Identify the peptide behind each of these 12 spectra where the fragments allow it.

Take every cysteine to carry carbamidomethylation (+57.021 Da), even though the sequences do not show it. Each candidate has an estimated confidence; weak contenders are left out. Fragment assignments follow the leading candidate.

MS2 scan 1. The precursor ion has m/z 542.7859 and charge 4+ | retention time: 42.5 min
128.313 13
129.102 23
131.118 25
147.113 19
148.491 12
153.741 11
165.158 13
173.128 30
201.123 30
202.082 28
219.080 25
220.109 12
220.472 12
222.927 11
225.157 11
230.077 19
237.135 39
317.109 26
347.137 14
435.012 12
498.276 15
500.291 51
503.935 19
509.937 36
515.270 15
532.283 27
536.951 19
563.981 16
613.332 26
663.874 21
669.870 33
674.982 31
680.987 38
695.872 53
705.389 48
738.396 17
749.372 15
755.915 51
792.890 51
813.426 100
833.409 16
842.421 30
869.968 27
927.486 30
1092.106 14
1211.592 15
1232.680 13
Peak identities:
ion	m/z
y1	147.113
y10++	613.332
y11++	669.870
y12++	705.389
y13++	755.915
y14++	813.426
y15++	869.968
y16++	927.486
b2	201.123
y1-H2O	129.102
a2	173.128
internal SND	317.109
internal LNRN	498.276
Possible peptides:
* ISNDLDTALNRNSQVSRHK (prob. 99%)
Mass error: +2.4 ppm; Taxon: Trichoplusia ni; Precursor neutral mass: 2167.114 Da

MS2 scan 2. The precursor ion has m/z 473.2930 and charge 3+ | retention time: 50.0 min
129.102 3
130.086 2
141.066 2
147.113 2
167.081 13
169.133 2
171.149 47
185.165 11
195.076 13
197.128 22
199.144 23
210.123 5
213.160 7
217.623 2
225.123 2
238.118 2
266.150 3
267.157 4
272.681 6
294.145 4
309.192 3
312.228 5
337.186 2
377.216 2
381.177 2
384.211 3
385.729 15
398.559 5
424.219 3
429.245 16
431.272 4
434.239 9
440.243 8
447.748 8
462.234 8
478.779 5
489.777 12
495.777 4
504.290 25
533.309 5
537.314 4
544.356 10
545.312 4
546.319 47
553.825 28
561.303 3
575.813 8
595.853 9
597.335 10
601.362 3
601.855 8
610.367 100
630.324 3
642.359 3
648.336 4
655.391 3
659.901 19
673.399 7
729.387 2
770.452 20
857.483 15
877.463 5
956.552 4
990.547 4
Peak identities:
ion	m/z
y1	147.113
y4	431.272
y8++	447.748
y9++	504.290
y10++	553.825
y11++	610.367
y12++	659.901
b2	199.144
b3	312.228
y1-H2O	129.102
y1-NH3	130.086
y8-NH3	877.463
y9-NH3	990.547
y9-NH3++	495.777
y10-NH3++	545.312
y11-H2O++	601.362
y11-NH3++	601.855
a2	171.149
internal VL-CO	185.165
internal VL	213.160
Possible peptides:
* VVLVLSGRYAGRK (prob. 98%)
Mass error: +0.5 ppm; Taxon: Trichoplusia ni; Precursor neutral mass: 1416.857 Da

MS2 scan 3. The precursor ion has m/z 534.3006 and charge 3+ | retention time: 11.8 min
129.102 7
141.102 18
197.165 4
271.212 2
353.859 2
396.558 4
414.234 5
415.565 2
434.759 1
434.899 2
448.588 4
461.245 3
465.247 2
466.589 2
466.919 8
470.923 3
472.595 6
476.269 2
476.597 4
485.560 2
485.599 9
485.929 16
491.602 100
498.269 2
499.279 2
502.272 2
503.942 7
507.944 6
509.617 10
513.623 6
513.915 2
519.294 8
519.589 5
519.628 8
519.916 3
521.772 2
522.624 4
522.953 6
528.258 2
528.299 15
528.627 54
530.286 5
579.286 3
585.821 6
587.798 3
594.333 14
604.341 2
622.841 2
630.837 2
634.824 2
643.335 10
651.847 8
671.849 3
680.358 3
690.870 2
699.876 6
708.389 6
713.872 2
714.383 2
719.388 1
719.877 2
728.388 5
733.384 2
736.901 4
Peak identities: no ion series assigned
Possible peptides: not identified
Precursor neutral mass: 1599.880 Da

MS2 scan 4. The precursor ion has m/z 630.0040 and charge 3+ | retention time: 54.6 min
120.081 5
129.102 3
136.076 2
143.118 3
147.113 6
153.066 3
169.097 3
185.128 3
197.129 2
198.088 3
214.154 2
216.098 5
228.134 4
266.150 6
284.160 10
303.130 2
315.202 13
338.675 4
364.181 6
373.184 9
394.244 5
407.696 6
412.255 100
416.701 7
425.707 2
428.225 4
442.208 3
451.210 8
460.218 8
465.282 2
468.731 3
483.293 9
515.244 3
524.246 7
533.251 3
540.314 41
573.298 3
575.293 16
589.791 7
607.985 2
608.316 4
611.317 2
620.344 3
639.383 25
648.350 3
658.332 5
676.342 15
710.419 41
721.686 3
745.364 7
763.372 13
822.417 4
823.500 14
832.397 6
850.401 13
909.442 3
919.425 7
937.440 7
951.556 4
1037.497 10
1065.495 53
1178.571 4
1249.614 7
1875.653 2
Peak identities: no ion series assigned
Possible peptides: no peptide assigned
Precursor neutral mass: 1886.990 Da

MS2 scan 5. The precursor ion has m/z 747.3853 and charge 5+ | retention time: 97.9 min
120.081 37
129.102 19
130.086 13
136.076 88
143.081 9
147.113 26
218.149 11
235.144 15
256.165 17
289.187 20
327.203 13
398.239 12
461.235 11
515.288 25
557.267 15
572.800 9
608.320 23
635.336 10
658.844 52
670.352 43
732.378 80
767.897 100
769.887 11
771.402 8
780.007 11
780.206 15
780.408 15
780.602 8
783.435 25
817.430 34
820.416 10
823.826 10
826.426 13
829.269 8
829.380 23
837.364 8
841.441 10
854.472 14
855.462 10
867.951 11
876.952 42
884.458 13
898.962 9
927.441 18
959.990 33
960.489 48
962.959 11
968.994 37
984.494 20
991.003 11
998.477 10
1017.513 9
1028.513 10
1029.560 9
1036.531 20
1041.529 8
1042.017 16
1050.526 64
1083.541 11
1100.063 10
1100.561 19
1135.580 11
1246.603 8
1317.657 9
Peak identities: no ion series assigned
Possible peptides: no peptide assigned
Precursor neutral mass: 3731.890 Da

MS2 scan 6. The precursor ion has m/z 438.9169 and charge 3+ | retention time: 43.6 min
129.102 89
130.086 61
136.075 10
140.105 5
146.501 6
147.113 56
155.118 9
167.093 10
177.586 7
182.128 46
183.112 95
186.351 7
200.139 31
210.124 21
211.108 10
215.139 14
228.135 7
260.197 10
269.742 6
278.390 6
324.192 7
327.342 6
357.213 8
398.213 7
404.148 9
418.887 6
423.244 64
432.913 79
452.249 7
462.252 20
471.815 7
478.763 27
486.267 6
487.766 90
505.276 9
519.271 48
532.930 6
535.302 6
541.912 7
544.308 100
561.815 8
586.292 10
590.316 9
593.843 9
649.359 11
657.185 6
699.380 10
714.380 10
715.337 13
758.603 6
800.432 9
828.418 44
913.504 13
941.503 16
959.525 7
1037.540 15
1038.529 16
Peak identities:
ion	m/z
y1	147.113
y2	260.197
y5	590.316
y7++	423.244
y8++	487.766
y9++	544.308
y10++	593.843
b2	228.135
b8	941.503
y1-H2O	129.102
y1-NH3	130.086
y3-NH3	357.213
y8-H2O++	478.763
y9-H2O++	535.302
b2-H2O	210.124
b2-NH3	211.108
b3-NH3	324.192
b4-H2O	452.249
b8-H2O++	462.252
b9-H2O	1037.540
b9-NH3	1038.529
b9-H2O++	519.271
a2	200.139
a8	913.504
precursor-H2O+++	432.913
Possible peptides:
* QVLEVRSENLK (prob. 99%)
Mass error: -1.1 ppm; Taxon: Trichoplusia ni; Precursor neutral mass: 1313.729 Da

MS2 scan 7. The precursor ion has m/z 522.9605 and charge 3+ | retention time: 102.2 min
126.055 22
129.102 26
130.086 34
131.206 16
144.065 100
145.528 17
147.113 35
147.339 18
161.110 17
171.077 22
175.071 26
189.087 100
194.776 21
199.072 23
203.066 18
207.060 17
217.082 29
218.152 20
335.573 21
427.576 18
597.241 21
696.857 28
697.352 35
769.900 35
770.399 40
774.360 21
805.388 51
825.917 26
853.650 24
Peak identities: no ion series assigned
Possible peptides: not identified
Precursor neutral mass: 1565.860 Da

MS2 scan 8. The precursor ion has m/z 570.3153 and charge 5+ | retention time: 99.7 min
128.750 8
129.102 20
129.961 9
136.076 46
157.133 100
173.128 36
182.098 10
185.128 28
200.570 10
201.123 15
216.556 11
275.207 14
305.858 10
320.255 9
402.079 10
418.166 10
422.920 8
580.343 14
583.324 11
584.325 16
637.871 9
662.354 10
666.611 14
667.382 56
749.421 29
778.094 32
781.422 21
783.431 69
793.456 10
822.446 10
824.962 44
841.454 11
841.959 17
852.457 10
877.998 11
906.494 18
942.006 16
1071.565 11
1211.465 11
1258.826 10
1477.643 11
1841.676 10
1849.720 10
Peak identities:
ion	m/z
y2	275.207
y5	580.343
y6	667.382
y7	781.422
y8	852.457
y22+++	783.431
b2	185.128
b16++	824.962
y1-H2O	129.102
a2	157.133
internal LS-CO	173.128
internal LS	201.123
immonium Y	136.076
Possible peptides:
* ALSIDPRNVEGLVARGALYANSGTFKK (prob. 90%)
Mass error: -0.1 ppm; Taxon: Trichoplusia ni; Precursor neutral mass: 2846.540 Da

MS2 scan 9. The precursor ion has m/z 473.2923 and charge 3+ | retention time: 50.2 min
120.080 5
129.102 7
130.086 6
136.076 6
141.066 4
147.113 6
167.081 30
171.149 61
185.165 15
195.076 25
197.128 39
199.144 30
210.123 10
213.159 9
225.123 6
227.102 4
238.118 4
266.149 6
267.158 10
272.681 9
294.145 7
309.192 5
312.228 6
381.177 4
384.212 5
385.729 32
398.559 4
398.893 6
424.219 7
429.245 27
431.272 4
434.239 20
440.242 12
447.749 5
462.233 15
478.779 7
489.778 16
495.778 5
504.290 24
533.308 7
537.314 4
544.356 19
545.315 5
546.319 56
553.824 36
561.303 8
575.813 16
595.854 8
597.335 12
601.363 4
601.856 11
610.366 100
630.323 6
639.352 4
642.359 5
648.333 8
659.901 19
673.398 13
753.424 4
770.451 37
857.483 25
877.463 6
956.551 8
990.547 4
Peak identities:
ion	m/z
y1	147.113
y4	431.272
y8++	447.749
y9++	504.290
y10++	553.824
y11++	610.366
y12++	659.901
b2	199.144
b3	312.228
y1-H2O	129.102
y1-NH3	130.086
y8-NH3	877.463
y9-NH3	990.547
y9-NH3++	495.778
y10-NH3++	545.315
y11-H2O++	601.363
y11-NH3++	601.856
a2	171.149
immonium Y	136.076
Possible peptides:
* VVLVLSGRYAGRK (prob. 98%)
Mass error: -1.0 ppm; Taxon: Trichoplusia ni; Precursor neutral mass: 1416.855 Da

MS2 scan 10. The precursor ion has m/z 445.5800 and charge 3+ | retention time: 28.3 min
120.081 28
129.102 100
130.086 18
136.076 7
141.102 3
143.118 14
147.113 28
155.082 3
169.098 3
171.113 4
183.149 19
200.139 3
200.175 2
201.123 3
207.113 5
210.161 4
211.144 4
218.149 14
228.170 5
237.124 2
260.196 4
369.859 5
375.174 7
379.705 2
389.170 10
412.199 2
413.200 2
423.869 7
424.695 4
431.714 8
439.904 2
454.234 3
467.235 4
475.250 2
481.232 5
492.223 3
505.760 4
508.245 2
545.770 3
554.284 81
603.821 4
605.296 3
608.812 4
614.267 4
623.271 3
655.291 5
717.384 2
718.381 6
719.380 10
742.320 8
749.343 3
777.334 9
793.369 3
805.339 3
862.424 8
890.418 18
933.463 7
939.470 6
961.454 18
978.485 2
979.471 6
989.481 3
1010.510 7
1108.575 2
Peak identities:
ion	m/z
y1	147.113
y2	218.149
y7	939.470
y8	1010.510
y8++	505.760
y9++	554.284
y9+++	369.859
y10++	603.821
b2	228.170
y1-H2O	129.102
y1-NH3	130.086
y2-H2O	200.139
y2-NH3	201.123
y9-NH3++	545.770
b2-H2O	210.161
b2-NH3	211.144
a2	200.175
precursor-NH3+++	439.904
internal PACRE	614.267
internal PACREY	777.334
immonium Y	136.076
Possible peptides:
* KVPACREYLAK (prob. 99%)
Mass error: +0.4 ppm; Taxon: Trichoplusia ni; Precursor neutral mass: 1333.718 Da

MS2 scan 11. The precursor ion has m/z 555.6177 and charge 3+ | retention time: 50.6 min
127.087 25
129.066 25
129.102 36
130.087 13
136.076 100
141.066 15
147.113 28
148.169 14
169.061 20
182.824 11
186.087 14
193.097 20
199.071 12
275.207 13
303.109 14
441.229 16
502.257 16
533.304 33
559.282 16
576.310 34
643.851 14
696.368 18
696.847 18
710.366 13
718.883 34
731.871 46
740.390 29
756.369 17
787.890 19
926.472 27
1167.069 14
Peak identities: no ion series assigned
Possible peptides: unidentified
Precursor neutral mass: 1663.831 Da

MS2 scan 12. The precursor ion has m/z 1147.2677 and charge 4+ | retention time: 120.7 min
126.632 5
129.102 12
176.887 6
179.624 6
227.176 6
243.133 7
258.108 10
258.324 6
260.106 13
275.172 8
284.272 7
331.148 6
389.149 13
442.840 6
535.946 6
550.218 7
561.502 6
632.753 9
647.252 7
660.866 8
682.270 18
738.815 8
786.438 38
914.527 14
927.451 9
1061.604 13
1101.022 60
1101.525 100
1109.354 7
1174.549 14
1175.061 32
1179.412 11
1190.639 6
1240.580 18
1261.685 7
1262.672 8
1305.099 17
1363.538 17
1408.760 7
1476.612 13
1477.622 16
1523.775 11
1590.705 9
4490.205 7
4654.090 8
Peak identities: no ion series assigned
Possible peptides: unknown
Precursor neutral mass: 4585.042 Da

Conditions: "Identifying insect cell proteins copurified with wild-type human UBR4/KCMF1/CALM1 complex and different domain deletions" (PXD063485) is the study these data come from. The origin of the sample is Trichoplusia ni. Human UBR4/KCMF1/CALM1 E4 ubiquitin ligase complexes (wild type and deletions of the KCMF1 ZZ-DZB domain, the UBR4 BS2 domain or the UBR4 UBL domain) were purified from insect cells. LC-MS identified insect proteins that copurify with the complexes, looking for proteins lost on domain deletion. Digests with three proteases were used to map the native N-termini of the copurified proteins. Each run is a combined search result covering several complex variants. Conditions of this sample: strain: High Five cells; material: purified recombinant human UBR4/KCMF1/CALM1 complex with copurified insect proteins; extract: HisTrap affinity and size-exclusion purification. Digestion protease: trypsin. Instrument used: Orbitrap Exploris 480. Fragmentation used: HCD.